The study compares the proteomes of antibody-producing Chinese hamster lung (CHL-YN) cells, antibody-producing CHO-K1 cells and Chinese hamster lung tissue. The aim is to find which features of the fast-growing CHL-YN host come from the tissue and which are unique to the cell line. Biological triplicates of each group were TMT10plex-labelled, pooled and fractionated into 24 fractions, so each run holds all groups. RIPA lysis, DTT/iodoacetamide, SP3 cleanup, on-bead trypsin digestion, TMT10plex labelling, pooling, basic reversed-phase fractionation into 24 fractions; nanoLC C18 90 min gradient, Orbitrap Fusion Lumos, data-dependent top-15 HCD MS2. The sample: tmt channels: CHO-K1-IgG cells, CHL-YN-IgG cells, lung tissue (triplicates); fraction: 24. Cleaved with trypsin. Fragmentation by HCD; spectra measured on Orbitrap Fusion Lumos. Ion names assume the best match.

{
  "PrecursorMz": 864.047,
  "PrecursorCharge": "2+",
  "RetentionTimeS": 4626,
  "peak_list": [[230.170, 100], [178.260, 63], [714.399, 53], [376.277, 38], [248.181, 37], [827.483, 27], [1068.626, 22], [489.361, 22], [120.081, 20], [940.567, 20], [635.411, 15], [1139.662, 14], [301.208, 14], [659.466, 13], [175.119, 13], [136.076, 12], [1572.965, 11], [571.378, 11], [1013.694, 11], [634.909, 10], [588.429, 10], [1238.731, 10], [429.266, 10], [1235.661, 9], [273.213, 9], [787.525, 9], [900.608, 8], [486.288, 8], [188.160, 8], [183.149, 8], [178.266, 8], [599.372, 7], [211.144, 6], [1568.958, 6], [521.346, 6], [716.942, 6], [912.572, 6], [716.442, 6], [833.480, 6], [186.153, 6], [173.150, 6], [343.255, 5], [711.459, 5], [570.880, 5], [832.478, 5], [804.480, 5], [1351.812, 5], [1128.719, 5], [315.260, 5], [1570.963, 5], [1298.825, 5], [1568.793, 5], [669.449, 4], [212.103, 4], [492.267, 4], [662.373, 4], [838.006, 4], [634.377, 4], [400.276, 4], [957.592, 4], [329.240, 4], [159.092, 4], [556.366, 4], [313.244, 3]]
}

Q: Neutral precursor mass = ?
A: 1726.079 Da, the result of (m/z minus 1.00728) times 2.

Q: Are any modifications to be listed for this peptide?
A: Yes, record a TMT 6/10/11-plex tag on the N-terminus and a TMT 6/10/11-plex tag on K12.

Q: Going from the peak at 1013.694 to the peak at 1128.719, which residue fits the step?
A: The gap comes to 115.025. The residue that fits is aspartate (D), residue mass 115.027.

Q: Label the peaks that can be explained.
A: 376.28 [y1+]; 489.36 [y2+]; 588.43 [y3+]; 659.47 [y4+]; 787.53 [y5+]; 900.61 [y6+]; 1013.69 [y7+]; 1128.72 [y8+]; 1298.83 [y10+]; 301.21 [b1+]; 429.27 [b2+]; 486.29 [b3+]; 599.37 [b4+]; 714.40 [b5+]; 827.48 [b6+]; 940.57 [b7+]; 1068.63 [b8+]; 1139.66 [b9+]; 1238.73 [b10+]; 1351.81 [b11+]; 273.21 [a1+]; 571.38 [a4+]; 912.57 [a7+]; 230.17 [whole tag]

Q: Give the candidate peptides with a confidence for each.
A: {"(+229.16)-AQGLDLLQAVLK(+229.16)": "99%"}

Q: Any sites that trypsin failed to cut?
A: No missed cleavages.

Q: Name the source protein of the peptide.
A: separase (Espl1, A0A9J7F916), residues 1173 to 1184 (other genes whose proteins hold it: 1).

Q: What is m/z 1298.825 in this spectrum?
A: The m/z 1298.825 peak is y10+, meaning the last 10 residues (GLDLLQAVLK), charge 1+.

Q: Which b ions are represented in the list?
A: b1, b2, b3, b4, b5, b6, b7, b8, b9, b10 and b11.